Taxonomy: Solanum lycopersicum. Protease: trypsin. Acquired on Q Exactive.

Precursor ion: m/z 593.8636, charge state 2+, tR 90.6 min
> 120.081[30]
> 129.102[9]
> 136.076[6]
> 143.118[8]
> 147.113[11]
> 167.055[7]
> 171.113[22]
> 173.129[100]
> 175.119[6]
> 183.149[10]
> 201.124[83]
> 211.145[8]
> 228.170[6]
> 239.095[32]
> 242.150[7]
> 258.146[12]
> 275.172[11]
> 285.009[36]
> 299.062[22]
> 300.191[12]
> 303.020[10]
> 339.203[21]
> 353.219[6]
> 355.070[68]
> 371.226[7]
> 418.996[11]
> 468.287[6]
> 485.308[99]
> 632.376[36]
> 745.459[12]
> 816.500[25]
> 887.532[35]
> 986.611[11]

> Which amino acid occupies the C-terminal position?
Lysine, i.e. K.

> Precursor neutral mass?
That works out to 1185.713 Da: (m/z − 1.00728) × 2.

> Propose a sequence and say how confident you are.
SLVAALFPLQK
Chance of being right: 99%

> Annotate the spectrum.
120.081 is imm. F | 129.102 is y1-18 | 143.118 is int(VA-28) | 147.113 is y1 | 171.113 is int(VA) | 173.129 is a2 | 183.149 is int(PL-28) | 201.124 is b2 | 211.145 is int(PL) | 242.150 is int(LQ) | 258.146 is y2-17 | 275.172 is y2 | 300.191 is b3 | 339.203 is int(PLQ) | 353.219 is b4-18 | 371.226 is b4 | 468.287 is y4-17 | 485.308 is y4 | 632.376 is y5 | 745.459 is y6 | 816.500 is y7 | 887.532 is y8 | 986.611 is y9

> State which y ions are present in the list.
y1, y2, y4, y5, y6, y7, y8 and y9.